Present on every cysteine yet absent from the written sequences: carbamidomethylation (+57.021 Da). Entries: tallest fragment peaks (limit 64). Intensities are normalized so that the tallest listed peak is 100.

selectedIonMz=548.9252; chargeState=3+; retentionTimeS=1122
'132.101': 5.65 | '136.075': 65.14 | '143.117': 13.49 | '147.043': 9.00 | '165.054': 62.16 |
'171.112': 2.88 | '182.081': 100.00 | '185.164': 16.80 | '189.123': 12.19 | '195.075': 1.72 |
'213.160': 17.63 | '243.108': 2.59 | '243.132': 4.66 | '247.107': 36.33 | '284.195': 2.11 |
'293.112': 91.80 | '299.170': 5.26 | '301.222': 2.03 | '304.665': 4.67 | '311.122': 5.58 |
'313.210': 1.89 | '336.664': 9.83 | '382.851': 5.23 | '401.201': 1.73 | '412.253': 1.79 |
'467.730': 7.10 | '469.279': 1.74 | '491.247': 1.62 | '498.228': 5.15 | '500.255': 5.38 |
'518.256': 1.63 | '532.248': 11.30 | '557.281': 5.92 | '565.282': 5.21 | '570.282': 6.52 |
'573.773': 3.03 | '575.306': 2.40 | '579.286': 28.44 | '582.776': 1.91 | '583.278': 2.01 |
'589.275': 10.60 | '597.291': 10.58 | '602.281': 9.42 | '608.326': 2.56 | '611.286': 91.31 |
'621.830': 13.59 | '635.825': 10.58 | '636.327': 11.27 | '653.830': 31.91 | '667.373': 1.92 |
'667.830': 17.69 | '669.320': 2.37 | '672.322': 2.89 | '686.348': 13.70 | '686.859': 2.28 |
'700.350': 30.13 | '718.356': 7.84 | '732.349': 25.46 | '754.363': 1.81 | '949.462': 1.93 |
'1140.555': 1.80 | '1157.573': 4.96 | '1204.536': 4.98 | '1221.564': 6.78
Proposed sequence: RRPM(+15.99)DVYETGIEY, very strong, 99%
Modifications: oxidation on M4; Calculated monoisotopic mass: 1643.7614 Da; Error: -4.6 ppm; Matched intensity: 55%; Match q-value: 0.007; Protein match: ADAMTS-like protein 2 (Adamtsl2, Q7TSK7); Order taken from the database: P3-D5, V6-Y7
Annotated peaks: 136.075 immonium Y, 143.117 int. GI-28, 171.112 int. GI, 182.081 y1, 243.132 int. IE, 293.112 y2-18, 311.122 y2, 313.210 b2, 336.664 b5^2, 401.201 int. ETGI, 467.730 b7^2, 532.248 b8^2, 573.773 b9-18^2, 582.776 b9^2, 583.278 b9^2 iso1, 602.281 b10-18^2, 608.326 b5-64, 611.286 b10^2, 667.830 b11^2, 672.322 b5, 732.349 b12^2, 754.363 b6-17, 1157.573 b10-64, 1204.536 b10-17, 1221.564 b10

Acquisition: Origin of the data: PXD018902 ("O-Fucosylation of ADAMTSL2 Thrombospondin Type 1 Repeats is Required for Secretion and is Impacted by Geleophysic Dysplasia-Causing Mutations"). The sample was obtained from Mus musculus. The sample: strain: HEK293T (expression host); material: purified recombinant ADAMTSL2-Myc-6xHis protein. The digest was prepared with chymotrypsin. Setup: Q Exactive, HCD.